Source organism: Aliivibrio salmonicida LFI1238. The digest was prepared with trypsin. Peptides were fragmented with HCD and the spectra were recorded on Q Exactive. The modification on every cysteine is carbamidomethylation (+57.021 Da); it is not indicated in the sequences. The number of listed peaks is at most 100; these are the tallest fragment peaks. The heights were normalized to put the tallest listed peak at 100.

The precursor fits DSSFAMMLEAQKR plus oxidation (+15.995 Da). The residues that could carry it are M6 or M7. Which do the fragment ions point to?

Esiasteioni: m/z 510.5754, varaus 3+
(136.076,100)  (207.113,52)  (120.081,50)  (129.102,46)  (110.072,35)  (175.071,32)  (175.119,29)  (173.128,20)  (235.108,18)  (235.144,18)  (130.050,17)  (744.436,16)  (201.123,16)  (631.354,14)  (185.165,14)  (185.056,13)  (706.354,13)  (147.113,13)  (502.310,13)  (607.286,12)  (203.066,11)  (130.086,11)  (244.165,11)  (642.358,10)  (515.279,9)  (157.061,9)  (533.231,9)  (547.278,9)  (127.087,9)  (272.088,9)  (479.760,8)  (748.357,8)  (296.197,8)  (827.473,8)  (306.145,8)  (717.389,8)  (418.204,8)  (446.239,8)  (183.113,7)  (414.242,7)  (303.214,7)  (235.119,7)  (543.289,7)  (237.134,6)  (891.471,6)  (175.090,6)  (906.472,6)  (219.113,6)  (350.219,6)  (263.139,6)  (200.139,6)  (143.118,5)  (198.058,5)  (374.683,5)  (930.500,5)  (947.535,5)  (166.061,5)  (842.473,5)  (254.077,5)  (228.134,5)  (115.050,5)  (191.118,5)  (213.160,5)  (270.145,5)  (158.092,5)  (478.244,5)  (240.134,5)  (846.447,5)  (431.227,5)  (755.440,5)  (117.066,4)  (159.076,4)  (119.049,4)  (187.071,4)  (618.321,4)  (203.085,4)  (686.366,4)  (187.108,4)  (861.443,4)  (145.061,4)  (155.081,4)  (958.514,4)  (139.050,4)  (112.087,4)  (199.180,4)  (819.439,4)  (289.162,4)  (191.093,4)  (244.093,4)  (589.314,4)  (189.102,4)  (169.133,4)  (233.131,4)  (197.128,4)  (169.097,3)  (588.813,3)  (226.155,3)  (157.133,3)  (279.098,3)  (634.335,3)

Looking at y7++ at 446.239 and y7 at 891.471, the match is with M7, not with M6. The site is M7: DSSFAMM(+15.99)LEAQKR.

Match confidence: firm, 99%
Assignments:
112.09  R-NH3 immonium
120.08  F immonium
158.09  y1-NH3
175.07  a2
175.12  y1
185.06  b2-H2O
203.07  b2
272.09  b3-H2O
303.21  y2
306.15  int(SFA)
414.24  y3-NH3
446.24  y7++
502.31  y4
515.28  y9-CH4SO++
547.28  y9++
631.35  y5
744.44  y6
827.47  y7-CH4SO
891.47  y7
958.51  y8-CH4SO
Likely co-fragmented peptide: GSINPHTKFESEVYVLSKDEGGR, 5+, precursor 510.66. Ions: b2 145.06, y3 289.16, y4 418.20, y5 533.23, y7 748.36, y8 861.44